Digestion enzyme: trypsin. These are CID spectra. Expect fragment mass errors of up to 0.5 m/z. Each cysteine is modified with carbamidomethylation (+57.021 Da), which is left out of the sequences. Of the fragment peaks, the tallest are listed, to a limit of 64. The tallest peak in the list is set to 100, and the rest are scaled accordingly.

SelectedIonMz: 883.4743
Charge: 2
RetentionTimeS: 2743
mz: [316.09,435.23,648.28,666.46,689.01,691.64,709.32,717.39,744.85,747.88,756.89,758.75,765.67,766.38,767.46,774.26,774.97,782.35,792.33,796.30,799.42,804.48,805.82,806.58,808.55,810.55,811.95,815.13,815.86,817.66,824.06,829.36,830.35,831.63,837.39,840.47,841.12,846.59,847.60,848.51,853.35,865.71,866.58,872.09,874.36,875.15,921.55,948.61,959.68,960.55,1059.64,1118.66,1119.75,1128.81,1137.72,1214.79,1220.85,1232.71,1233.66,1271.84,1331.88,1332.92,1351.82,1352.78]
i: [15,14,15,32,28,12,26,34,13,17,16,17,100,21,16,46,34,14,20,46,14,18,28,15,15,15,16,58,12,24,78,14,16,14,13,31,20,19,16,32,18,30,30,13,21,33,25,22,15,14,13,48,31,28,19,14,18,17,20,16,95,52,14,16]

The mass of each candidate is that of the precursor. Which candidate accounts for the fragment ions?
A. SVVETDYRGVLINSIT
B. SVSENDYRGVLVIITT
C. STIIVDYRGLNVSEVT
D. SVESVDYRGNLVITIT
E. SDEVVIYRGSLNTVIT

Option: C; peptide: STIIVDYRGLNVSEVT.

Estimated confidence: near certain
Marked peaks: 435.23 y4+, 648.28 y6+, 666.46 b12++, 792.33 b7+, 824.06 b15++, 874.36 prec-H2O++, 948.61 b8+, 1118.66 b10+, 1119.75 b10+ 13C, 1137.72 y10+, 1214.79 b11-H2O+, 1232.71 b11+, 1331.88 b12+, 1332.92 b12+ 13C, 1351.82 y12+